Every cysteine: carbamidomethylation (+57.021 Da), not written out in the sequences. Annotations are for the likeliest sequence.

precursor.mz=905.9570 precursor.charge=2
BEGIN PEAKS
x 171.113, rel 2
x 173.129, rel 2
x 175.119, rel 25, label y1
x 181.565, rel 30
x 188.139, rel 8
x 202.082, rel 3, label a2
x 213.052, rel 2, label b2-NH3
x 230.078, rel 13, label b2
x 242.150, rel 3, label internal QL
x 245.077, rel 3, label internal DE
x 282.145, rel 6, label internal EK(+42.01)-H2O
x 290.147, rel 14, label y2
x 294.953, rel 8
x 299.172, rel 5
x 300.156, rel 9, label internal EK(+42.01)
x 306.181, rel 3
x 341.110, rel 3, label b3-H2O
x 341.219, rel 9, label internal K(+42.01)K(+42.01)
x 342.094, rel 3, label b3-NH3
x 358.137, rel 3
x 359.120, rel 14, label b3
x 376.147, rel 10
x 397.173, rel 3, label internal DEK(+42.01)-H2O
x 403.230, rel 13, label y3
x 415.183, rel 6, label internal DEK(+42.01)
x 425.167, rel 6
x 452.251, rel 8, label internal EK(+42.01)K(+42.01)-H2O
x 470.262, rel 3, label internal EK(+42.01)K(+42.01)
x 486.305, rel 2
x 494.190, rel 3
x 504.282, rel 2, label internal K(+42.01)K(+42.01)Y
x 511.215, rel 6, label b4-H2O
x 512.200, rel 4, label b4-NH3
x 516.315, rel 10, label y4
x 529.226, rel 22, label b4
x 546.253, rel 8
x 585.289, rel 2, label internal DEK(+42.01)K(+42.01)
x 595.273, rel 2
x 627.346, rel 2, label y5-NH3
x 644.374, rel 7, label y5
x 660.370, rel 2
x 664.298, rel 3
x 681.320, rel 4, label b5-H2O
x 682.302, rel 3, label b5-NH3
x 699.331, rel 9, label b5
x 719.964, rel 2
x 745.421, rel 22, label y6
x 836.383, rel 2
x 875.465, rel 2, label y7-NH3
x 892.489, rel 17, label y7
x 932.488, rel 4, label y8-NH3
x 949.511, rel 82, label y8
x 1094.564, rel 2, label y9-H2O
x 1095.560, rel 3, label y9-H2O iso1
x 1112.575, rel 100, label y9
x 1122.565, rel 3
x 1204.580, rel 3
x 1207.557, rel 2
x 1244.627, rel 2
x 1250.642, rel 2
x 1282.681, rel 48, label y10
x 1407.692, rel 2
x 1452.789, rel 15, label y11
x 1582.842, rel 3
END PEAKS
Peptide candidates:
1) NDEK(+42.01)K(+42.01)YGFTQLLDR (confidence 90%)
Mods: acetylation on K4 and acetylation on K5; Molecular formula: C80H123N21O27; Calculated monoisotopic mass: 1809.8897 Da; Error: +5.4 ppm; Backbone bonds with an ion: 12 of 13; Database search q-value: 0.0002; Organism: Saccharomyces cerevisiae; Precursor neutral mass: 1809.899 Da

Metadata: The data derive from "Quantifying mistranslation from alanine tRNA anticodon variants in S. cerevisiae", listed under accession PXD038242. The sample was obtained from Saccharomyces cerevisiae. The peptides result from digestion with trypsin. The fragmentation method was HCD, and the measurements were made on Orbitrap Eclipse.